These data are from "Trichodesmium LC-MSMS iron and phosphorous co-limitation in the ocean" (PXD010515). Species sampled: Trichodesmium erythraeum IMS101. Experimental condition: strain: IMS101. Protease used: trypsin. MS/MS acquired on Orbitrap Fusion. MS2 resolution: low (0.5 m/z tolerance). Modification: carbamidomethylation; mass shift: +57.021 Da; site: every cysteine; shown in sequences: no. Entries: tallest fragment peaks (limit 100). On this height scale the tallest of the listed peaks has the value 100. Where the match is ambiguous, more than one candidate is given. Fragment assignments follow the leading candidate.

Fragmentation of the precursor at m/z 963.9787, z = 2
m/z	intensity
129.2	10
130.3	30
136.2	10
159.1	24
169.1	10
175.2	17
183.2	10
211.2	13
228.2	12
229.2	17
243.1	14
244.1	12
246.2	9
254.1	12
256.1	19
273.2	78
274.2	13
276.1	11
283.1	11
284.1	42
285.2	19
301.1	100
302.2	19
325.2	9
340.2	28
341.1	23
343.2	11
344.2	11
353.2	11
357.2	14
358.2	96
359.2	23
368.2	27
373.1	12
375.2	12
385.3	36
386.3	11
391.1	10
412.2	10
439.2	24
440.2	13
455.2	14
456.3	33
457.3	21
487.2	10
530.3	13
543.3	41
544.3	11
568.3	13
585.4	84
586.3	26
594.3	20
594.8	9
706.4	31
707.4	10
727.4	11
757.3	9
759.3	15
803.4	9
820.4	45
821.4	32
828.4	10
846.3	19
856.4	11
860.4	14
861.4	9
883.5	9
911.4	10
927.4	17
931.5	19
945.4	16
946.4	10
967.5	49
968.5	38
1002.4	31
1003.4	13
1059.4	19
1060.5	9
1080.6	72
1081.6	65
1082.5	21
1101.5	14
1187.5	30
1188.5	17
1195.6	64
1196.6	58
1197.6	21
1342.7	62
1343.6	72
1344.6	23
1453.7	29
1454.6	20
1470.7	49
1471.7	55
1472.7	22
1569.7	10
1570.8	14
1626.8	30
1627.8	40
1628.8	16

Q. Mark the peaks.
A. {"y1 +R": 175.2, "y3 +PL": 385.3, "y4 +A": 456.3, "y5 +S": 543.3, "y6 +Y": 706.4, "y7 +N": 820.4, "y8 +F": 967.5, "y9 +L": 1080.6, "y10 +D": 1195.6, "y11 +F": 1342.7, "y12 +Q": 1470.7, "y13 +V": 1569.7, "y14 +G": 1626.8, "b2 +NW": 301.1, "b3 +G": 358.2, "b4 +V": 457.3, "b5 +Q": 585.4, "b12": 1471.7, "y3-17": 368.2, "y7-17": 803.4, "b2-18": 283.1, "b2-17": 284.1, "b5-17": 568.3, "a2": 273.2, "b4-18 or y4-17": 439.2, "b12-18 or y12-17": 1453.7, "imm. Y": 136.2, "imm. W": 159.1, "b3 isotope": 359.2, "y3 isotope": 386.3, "y5 isotope": 544.3, "b5 isotope": 586.3, "y6 isotope": 707.4, "y8 isotope": 968.5, "y10 isotope": 1196.6, "b12 isotope": 1472.7}

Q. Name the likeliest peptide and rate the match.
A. NWGVQFDLFNYSAPLR (near certain)

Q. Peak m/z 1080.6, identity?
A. The peak at m/z 1080.6 is y9: the last 9 residues (LFNYSAPLR), charge 1+.

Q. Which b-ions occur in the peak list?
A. b2, b3, b4, b5 and b12.

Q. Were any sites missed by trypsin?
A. None present.

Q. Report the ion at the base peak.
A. m/z 301.1 is due to b2, that is, the first 2 residues (NW), charge 1+.